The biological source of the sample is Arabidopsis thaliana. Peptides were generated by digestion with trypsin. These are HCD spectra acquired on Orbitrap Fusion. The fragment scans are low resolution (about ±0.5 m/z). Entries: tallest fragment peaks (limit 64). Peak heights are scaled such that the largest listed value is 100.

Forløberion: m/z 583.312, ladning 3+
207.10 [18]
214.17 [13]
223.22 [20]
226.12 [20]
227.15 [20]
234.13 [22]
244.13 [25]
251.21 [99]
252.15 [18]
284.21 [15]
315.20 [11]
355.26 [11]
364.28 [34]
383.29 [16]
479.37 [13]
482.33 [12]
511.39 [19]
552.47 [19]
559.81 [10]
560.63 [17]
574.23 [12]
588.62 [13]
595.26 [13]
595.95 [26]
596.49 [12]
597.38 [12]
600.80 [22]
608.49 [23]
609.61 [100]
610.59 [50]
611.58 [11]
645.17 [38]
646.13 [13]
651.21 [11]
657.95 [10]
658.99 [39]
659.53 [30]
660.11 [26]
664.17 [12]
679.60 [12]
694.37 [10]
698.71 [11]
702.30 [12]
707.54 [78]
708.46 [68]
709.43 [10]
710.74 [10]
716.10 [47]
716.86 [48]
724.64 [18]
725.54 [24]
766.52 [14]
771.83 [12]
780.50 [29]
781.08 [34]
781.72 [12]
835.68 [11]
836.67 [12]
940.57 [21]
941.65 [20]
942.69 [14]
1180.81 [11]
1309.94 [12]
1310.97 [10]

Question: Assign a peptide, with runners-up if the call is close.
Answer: LHLDEVKPEGVVNEAV (secure)

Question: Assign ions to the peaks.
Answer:
| m/z | ion |
|---|---|
| 609.61 | b(11)++ |
| 251.21 | b(2) |
| 707.54 | b(6) |
| 716.10 | b(13)++ |
| 658.99 | b(12)++ |
| 364.28 | b(3) |
| 780.50 | b(14)++ |
| 608.49 | b(5) |
| 223.22 | a(2) |
| 479.37 | b(4) |
| 835.68 | b(7) |
| 559.81 | b(10)++ |

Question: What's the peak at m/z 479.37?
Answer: m/z: 479.37 | Ion: b(4) | Description: the first 4 residues (LHLD), charge 1+